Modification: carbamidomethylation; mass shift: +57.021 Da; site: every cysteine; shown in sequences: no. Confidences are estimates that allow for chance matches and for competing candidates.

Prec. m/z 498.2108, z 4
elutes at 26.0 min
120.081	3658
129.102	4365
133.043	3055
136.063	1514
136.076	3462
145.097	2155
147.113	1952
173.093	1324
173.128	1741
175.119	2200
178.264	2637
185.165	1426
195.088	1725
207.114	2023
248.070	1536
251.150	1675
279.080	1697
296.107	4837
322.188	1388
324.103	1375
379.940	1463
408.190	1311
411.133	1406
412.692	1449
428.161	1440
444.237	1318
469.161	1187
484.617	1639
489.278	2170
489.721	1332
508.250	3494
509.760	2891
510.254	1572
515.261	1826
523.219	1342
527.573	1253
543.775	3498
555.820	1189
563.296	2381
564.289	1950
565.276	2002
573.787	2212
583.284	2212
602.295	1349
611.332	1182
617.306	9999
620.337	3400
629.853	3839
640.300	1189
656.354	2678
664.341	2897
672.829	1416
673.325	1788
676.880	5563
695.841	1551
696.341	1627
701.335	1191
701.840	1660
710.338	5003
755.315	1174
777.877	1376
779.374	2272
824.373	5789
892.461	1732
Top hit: CYSCGEFGHIQKDCTK (99%)
Mods: only the fixed ones
Monoisotopic mass: 1988.8179 Da
Bond coverage: 11 of 15
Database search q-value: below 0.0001
Order not fixed by the main ion series: C1-Y2, G5-E6, Q11-K12, C14-T15
Peak annotations:
- y1, 147.113
- y3, 408.190
- y4, 523.219
- y6, 779.374
- y7, 892.461
- y8²⁺, 515.261
- y9²⁺, 543.775
- y10²⁺, 617.306
- y12²⁺, 710.338
- b2, 324.103
- b3, 411.133
- y1-H2O, 129.102
- y11-H2O²⁺, 672.829
- y11-NH3²⁺, 673.325
- y12-H2O²⁺, 701.335
- a1, 133.043
- a2, 296.107
- Imm-F, 120.081
- Imm-Y, 136.076
- y12-H2O²⁺+i, 701.840

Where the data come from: Sampled organism(s): Mus musculus. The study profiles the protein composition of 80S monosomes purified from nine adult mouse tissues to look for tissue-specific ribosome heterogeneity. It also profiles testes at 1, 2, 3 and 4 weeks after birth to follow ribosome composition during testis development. Experimental condition: material: kidney; time: adult; extract: 80S ribosome (monosome) proteins. The peptides come from proteins digested with trypsin. Peptides were fragmented with HCD and the spectra were recorded on Orbitrap Fusion Lumos.